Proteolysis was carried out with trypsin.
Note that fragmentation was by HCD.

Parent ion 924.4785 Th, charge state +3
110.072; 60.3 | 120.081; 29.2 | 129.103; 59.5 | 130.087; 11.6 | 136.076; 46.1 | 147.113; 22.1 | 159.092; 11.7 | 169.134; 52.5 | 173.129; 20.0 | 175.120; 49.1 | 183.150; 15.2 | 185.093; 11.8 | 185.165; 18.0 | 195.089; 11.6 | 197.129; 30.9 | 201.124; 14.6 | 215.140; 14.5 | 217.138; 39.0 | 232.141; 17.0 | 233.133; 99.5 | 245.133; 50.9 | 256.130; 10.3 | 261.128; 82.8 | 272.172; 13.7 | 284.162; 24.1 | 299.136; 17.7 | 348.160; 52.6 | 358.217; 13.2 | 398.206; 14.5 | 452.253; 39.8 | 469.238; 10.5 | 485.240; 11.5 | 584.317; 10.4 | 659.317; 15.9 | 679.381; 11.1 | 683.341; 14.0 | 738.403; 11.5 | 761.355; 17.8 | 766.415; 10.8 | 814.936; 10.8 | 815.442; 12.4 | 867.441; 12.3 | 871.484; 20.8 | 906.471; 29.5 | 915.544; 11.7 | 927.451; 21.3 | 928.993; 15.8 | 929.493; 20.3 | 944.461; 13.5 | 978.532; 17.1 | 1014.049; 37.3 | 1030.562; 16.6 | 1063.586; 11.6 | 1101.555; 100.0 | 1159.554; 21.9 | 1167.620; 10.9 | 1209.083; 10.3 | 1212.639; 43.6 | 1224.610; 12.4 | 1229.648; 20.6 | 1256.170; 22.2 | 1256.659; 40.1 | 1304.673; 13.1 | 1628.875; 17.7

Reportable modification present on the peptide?
Yes. Modification(s): oxidation on M1.

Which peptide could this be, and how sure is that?
1. M[+15.9949]ISPSNVAVDIGQTLKPHEYIGMVR | near certain

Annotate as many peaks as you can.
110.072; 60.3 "imm(H)" | 120.081; 29.2 "unassigned" | 129.103; 59.5 "unassigned" | 130.087; 11.6 "unassigned" | 136.076; 46.1 "imm(Y)" | 147.113; 22.1 "unassigned" | 159.092; 11.7 "unassigned" | 169.134; 52.5 "unassigned" | 173.129; 20.0 "int. IS-CO" | 175.120; 49.1 "y(1)" | 183.150; 15.2 "unassigned" | 185.093; 11.8 "int. SP" | 185.165; 18.0 "unassigned" | 195.089; 11.6 "unassigned" | 197.129; 30.9 "b(2)-CH4SO" | 201.124; 14.6 "int. IS" | 215.140; 14.5 "int. TL" | 217.138; 39.0 "unassigned" | 232.141; 17.0 "unassigned" | 233.133; 99.5 "a(2)" | 245.133; 50.9 "unassigned" | 256.130; 10.3 "unassigned" | 261.128; 82.8 "b(2)" | 272.172; 13.7 "unassigned" | 284.162; 24.1 "b(3)-CH4SO" | 299.136; 17.7 "int. PSN" | 348.160; 52.6 "b(3)" | 358.217; 13.2 "unassigned" | 398.206; 14.5 "int. PSNV" | 452.253; 39.8 "unassigned" | 469.238; 10.5 "unassigned" | 485.240; 11.5 "unassigned" | 584.317; 10.4 "unassigned" | 659.317; 15.9 "unassigned" | 679.381; 11.1 "unassigned" | 683.341; 14.0 "unassigned" | 738.403; 11.5 "y(6)" | 761.355; 17.8 "unassigned" | 766.415; 10.8 "unassigned" | 814.936; 10.8 "y(14) 2+" | 815.442; 12.4 "y(14) 2+ isotope" | 867.441; 12.3 "y(7)" | 871.484; 20.8 "y(15) 2+" | 906.471; 29.5 "unassigned" | 915.544; 11.7 "unassigned" | 927.451; 21.3 "unassigned" | 928.993; 15.8 "y(16) 2+" | 929.493; 20.3 "y(16) 2+ isotope" | 944.461; 13.5 "unassigned" | 978.532; 17.1 "y(17) 2+" | 1014.049; 37.3 "y(18) 2+" | 1030.562; 16.6 "unassigned" | 1063.586; 11.6 "y(19) 2+" | 1101.555; 100.0 "y(9)" | 1159.554; 21.9 "unassigned" | 1167.620; 10.9 "unassigned" | 1209.083; 10.3 "unassigned" | 1212.639; 43.6 "y(22) 2+" | 1224.610; 12.4 "unassigned" | 1229.648; 20.6 "y(10)" | 1256.170; 22.2 "y(23) 2+" | 1256.659; 40.1 "unassigned" | 1304.673; 13.1 "unassigned" | 1628.875; 17.7 "y(14)"

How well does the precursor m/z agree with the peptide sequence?
Referenced to the computed m/z of 924.4788, the error is -0.3 ppm.

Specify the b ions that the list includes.
b2 and b3.